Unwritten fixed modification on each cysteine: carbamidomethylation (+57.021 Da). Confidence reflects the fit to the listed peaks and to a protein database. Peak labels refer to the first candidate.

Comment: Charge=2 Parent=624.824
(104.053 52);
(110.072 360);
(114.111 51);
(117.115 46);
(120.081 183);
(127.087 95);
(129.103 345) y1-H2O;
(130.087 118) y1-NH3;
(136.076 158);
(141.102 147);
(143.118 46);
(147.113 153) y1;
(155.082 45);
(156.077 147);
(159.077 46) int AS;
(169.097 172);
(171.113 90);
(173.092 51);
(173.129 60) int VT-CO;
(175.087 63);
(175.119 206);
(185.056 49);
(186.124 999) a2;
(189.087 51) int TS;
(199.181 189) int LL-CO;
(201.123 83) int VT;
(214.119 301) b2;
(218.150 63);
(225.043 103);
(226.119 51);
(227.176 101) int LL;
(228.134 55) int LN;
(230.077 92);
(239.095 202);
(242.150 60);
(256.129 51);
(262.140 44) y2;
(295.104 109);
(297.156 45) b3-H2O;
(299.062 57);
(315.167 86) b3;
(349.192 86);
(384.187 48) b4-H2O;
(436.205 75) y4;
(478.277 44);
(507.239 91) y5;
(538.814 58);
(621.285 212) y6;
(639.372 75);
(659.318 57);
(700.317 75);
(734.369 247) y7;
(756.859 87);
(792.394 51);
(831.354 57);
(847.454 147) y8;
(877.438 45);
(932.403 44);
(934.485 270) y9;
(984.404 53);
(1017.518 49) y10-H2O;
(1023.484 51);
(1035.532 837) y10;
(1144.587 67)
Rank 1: NVTSLLNASSDK (confidence 99%)
Modifications: none; Molecular formula: C51H89N15O21; Theoretical neutral mass: 1247.6357 Da; Matched intensity: 56%; Cleavages seen: 9 of 11; Source protein: Myosin-11 (MYH11, P35749); Residues: 602-613; Species: Homo sapiens; Observed mass: 1247.633 Da

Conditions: The sample analysed here came from Homo sapiens. Experimental condition: material: kidney tissue; method: LC-MS/MS, Q Exactive HF. Fragmentation | HCD.